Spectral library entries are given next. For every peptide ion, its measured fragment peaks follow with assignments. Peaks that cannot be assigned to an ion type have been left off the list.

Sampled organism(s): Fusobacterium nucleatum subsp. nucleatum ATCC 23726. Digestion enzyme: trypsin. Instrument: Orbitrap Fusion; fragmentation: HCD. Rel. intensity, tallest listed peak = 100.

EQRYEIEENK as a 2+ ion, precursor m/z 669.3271
129.102	100	y1-H2O
130.086	30	y1-NH3
136.076	8	immonium Y
147.113	77	y1
244.130	20	y2-NH3
261.156	38	y2
372.189	13	y3-H2O
390.199	9	y3
414.209	11	b3
577.275	10	b4
604.801	7	y9^2+
660.317	13	precursor-H2O^2+
660.810	8	precursor-NH3^2+
661.312	9	precursor-NH3^2+ iso1
678.326	17	a5
688.307	13	b5-H2O
706.317	50	b5
791.405	11	a6
801.391	17	b6-H2O
819.402	58	b6
930.431	7	b7-H2O
948.444	50	b7
1049.493	27	a8
1059.476	8	b8-H2O
1077.487	34	b8
1163.531	7	a9
1174.505	7	b9-NH3
1191.528	17	b9
Confidence: 90%

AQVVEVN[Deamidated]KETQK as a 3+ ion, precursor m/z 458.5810
129.102	100	y1-H2O
130.086	37	y1-NH3
147.113	47	y1
172.108	6	a2
183.077	65	b2-NH3
200.103	76	b2
244.130	26	y4-H2O^2+
257.161	7	y2-H2O
258.145	17	y2-NH3
275.172	7	y2
282.146	5	b3-NH3
299.172	11	b3
310.177	15	int(VVE-H2O)
317.182	8	y5^2+
328.187	19	int(VVE)
343.198	5	int(VN[Deamidated]K)
355.162	7	int(N[Deamidated]KE-H2O)
366.183	6	y6-NH3^2+
373.173	8	int(N[Deamidated]KE)
374.696	15	y6^2+
376.220	37	y3
424.230	10	y7^2+
472.241	7	int(EVN[Deamidated]K)
474.220	7	int(N[Deamidated]KET)
479.746	17	y8-H2O^2+
487.252	17	y4-H2O
488.752	6	y8^2+
505.263	37	y4
538.286	6	y9^2+
615.348	7	y5-H2O
633.358	49	y5
730.375	12	y6-H2O
731.361	12	y6-NH3
748.385	93	y6
829.444	7	y7-H2O
847.453	41	y7
958.485	17	y8-H2O
976.496	36	y8
1075.561	7	y9
Confidence: 99%